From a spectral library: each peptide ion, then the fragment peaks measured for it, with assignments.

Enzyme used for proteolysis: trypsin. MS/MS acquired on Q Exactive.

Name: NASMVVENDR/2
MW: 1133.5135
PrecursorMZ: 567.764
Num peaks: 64
85.10 8
86.10 10
87.06 4 a1
88.04 14 D immonium
92.02 8
104.05 8 M immonium
105.03 4
113.07 7
115.09 3
120.08 11
129.10 11
141.07 11
143.08 7
143.12 9
158.09 52 a2
159.08 12
160.04 5
170.09 18
175.12 45 y1
176.02 8
178.05 12
181.06 19
186.09 45 b2
197.01 14
204.13 4
210.03 17
212.04 7
219.08 8
219.12 4
225.01 13
229.04 3
243.02 9
245.06 8
248.04 11
252.14 4
255.11 27 b3-H2O
262.09 49
273.12 13 b3
297.16 4
306.17 4
319.16 4
322.19 56
323.19 100
361.16 9
386.15 8 b4-H2O
416.26 10
453.23 12
518.76 4
531.29 8
533.23 19 y4
549.25 4
558.76 4 parent-H2O(2+)
602.32 9
632.30 48 y5
703.38 25
731.37 41 y6
774.41 53
862.42 31 y7
863.41 4
873.48 36
874.48 8
949.45 57 y8
963.49 4
1030.45 9
Reliability: confident

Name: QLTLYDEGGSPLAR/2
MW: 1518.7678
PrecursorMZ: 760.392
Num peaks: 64
115.02 3
129.07 4
129.10 4
136.08 9 Y immonium
160.04 5
167.06 17
168.06 3
175.12 11 y1
176.02 13
178.05 5
187.15 12 int(LT-CO)
196.15 15
197.13 21 int(LT-H2O)
210.03 34
214.16 60 a2
214.93 5
215.14 15 int(LT)
220.93 3
224.14 11 b2-H2O
225.04 5
225.12 3 b2-NH3
239.10 11
240.10 3
242.15 39 b2
249.99 3
268.00 3
273.00 10
281.96 4
296.93 8
299.06 58
301.06 23
308.16 3
310.21 3
325.19 27 b3-H2O
326.17 19 b3-NH3
343.20 18 b3
355.07 12
357.07 10
359.03 22
361.03 19
393.25 5
411.26 14
415.04 5
417.03 15
421.25 12
431.09 13
438.27 14 b4-H2O
439.26 16 b4-NH3
456.29 17 y4
505.11 3
513.94 5
532.76 4 y10(2+)
543.33 4 y5
573.34 3
600.34 12 y6
657.37 60 y7
742.38 16
751.39 63 parent-H2O(2+)
786.41 49 y8
901.44 87 y9
1064.50 100 b10
1177.59 43 y11
1178.57 11
1278.64 78 y12
Reliability: confident